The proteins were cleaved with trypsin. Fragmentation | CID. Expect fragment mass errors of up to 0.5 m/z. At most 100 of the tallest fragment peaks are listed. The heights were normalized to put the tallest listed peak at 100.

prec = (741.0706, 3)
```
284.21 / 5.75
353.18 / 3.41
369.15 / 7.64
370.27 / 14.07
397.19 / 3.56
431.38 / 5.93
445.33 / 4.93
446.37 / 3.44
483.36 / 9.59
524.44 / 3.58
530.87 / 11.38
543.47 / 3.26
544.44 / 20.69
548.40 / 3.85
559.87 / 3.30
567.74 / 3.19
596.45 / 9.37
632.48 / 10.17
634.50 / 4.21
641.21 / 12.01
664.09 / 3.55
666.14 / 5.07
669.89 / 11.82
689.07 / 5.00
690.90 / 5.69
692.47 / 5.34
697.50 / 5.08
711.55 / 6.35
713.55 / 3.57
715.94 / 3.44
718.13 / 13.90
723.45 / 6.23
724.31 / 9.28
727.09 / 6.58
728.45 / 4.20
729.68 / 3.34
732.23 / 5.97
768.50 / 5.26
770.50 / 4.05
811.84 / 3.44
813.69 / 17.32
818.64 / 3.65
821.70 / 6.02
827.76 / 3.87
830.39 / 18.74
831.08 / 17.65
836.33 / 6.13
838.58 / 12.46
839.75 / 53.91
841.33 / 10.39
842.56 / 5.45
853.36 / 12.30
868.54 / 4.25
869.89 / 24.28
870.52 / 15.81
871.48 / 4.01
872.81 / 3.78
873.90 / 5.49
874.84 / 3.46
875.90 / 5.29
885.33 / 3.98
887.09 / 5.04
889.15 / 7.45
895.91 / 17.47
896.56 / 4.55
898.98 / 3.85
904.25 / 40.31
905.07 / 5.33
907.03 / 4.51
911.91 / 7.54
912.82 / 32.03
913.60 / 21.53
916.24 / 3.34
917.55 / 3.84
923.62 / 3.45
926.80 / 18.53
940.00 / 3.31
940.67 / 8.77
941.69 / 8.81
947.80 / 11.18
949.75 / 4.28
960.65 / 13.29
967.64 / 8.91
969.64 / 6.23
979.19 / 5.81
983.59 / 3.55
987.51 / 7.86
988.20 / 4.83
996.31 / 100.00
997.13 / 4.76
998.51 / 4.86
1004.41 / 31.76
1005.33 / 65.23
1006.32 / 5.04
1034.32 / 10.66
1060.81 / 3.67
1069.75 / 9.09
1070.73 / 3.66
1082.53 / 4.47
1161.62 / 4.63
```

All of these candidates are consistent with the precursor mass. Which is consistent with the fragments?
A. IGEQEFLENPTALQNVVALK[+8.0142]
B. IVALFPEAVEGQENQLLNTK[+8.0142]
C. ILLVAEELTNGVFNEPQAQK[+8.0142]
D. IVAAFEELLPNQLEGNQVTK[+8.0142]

B, namely IVALFPEAVEGQENQLLNTK[+8.0142]. How many b and y ions does each candidate match? 3 for A, 20 for B, 5 for C and 6 for D.

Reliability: 0.99
Peak assignments: {"370.27": "y3", "483.36": "y4", "596.45": "y5", "724.31": "y6", "838.58": "y7", "967.64": "y8", "839.75": "y15 2+", "912.82": "y16 2+", "1005.33": "y18 2+", "284.21": "b3", "397.19": "b4", "544.44": "b5", "770.50": "b7", "940.67": "b9", "1069.75": "b10", "813.69": "b15 2+", "869.89": "b16 2+", "926.80": "b17 2+", "1034.32": "b19 2+", "632.48": "y11-H2O 2+", "904.25": "y16-H2O 2+", "960.65": "y17-H2O 2+", "996.31": "y18-H2O 2+", "641.21": "y11 2+ or b6", "1070.73": "b10 iso1"}